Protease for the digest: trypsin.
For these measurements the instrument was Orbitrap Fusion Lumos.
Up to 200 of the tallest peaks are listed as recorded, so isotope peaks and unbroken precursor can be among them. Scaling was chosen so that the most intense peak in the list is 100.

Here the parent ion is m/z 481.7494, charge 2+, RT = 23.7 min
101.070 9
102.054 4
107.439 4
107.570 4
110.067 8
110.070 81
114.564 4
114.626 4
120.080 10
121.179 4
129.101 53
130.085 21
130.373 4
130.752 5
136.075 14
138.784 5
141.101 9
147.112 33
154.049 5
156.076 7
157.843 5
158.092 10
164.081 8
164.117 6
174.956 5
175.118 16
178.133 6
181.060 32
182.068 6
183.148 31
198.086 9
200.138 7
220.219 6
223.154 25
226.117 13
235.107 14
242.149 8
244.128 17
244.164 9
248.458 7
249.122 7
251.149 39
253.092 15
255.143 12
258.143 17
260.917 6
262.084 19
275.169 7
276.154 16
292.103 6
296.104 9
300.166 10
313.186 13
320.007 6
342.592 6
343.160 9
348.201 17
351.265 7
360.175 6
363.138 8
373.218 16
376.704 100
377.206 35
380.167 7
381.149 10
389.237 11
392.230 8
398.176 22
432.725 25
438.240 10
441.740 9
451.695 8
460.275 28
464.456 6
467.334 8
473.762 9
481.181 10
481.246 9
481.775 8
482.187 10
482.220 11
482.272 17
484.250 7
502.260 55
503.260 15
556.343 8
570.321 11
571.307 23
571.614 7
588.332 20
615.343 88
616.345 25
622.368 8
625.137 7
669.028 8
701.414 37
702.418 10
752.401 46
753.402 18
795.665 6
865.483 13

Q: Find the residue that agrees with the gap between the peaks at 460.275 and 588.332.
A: Peak-to-peak difference 128.057; matches glutamine (Q), residue mass 128.059.

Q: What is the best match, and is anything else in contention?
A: NM(+15.99)LQAIEK 0.99

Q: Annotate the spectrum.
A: {"147.11": "y1", "276.15": "y2", "389.24": "y3", "460.28": "y4", "588.33": "y5", "701.41": "y6", "262.08": "b2", "129.10": "y1-H2O", "130.09": "y1-NH3", "258.14": "y2-H2O", "570.32": "y5-H2O", "571.31": "y5-NH3", "198.09": "b2-CH4SO", "101.07": "imm Q", "102.05": "imm E", "702.42": "y6 M+1"}